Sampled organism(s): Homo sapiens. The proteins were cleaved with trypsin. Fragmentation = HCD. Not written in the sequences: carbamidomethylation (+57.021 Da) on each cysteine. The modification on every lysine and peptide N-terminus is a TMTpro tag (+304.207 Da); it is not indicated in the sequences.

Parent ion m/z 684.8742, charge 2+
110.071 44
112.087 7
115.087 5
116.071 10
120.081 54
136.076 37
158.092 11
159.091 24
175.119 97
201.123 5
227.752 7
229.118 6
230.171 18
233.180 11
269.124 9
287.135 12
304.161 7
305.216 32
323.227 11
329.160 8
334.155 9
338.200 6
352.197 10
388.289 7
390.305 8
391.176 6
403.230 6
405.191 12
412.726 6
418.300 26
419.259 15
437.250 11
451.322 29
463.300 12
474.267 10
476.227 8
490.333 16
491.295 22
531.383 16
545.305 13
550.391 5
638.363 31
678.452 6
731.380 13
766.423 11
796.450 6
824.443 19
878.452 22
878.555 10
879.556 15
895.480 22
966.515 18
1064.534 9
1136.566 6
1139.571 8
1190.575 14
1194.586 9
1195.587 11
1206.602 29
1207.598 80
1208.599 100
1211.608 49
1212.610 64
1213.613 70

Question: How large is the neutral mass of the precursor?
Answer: The neutral mass is 1367.734 Da, from (m/z − 1.00728) × 2.

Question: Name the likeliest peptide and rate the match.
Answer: WFWAAVER [near certain, 99%]

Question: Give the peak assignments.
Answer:
* 112.087 = imm R-NH3
* 120.081 = imm F
* 158.092 = y1-NH3
* 159.091 = imm W
* 175.119 = y1
* 287.135 = y2-NH3
* 304.161 = y2
* 305.216 = cleaved tag
* 329.160 = internal WAA
* 403.230 = y3
* 405.191 = internal FWA
* 463.300 = a1
* 474.267 = y4
* 476.227 = internal FWAA
* 491.295 = b1
* 545.305 = y5
* 638.363 = b2
* 731.380 = y6
* 796.450 = a3
* 824.443 = b3
* 878.452 = y7
* 895.480 = b4
* 966.515 = b5

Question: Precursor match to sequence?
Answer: The calculated value is m/z 684.8728, and the resulting error is +2.0 ppm.

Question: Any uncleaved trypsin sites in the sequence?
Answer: No site was missed.

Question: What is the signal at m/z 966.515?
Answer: m/z 966.515 = b5; the first 5 residues (WFWAA), charge 1+.